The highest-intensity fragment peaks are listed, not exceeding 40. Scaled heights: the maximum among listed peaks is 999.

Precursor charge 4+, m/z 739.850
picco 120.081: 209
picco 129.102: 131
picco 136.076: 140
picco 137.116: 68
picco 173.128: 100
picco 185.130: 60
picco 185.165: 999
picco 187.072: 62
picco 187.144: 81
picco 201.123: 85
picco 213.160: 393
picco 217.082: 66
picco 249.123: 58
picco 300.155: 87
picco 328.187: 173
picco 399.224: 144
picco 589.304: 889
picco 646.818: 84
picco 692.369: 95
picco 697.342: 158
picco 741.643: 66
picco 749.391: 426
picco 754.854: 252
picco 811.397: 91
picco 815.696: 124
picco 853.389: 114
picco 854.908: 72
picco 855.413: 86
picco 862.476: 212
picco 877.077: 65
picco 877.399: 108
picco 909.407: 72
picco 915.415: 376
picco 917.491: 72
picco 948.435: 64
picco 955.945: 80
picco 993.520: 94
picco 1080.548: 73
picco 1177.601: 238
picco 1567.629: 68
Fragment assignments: [(173.128, "internal SL-CO"), (185.130, "internal AI"), (185.165, "a2+"), (187.072, "internal DA"), (201.123, "internal SL"), (213.160, "b2+"), (217.082, "internal DT"), (300.155, "internal DAI"), (328.187, "b3+"), (399.224, "b4+"), (589.304, "y11++"), (646.818, "y12++"), (692.369, "y6+"), (697.342, "y13++"), (749.391, "y7+"), (754.854, "y14++"), (811.397, "y15++"), (815.696, "y22+++"), (853.389, "y23+++"), (854.908, "y16++"), (855.413, "y16++ isotope"), (862.476, "y8+"), (877.077, "y24+++"), (915.415, "y25+++"), (948.435, "y26+++"), (955.945, "y18++"), (993.520, "y9+"), (1080.548, "y10+"), (1177.601, "y11+")]
Proposed peptides:
  LVDAIC[Carbamidomethyl]DKMSDSLDTDPSMLGSSKNTR (0.99)
Molecular formula: C119H202N34O47S3 | Calculated mass: 2955.3624 Da | Share of listed intensity explained: 84% | Backbone bonds with an ion: 17 of 26 | Protein: Ras-related protein Rab-3B (RAB3B, P20337) | Location: 179-205

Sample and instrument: The sample was taken from Homo sapiens. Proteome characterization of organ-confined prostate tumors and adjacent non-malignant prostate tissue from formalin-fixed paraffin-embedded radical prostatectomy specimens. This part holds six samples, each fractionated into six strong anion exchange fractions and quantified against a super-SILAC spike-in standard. Recorded for this sample: material: prostate tissue, FFPE radical prostatectomy; extract: whole cell protein extract, FASP digest; method: super-SILAC spike-in, SAX fractionation, Q Exactive. Protein cleavage by trypsin. Fragmented by HCD.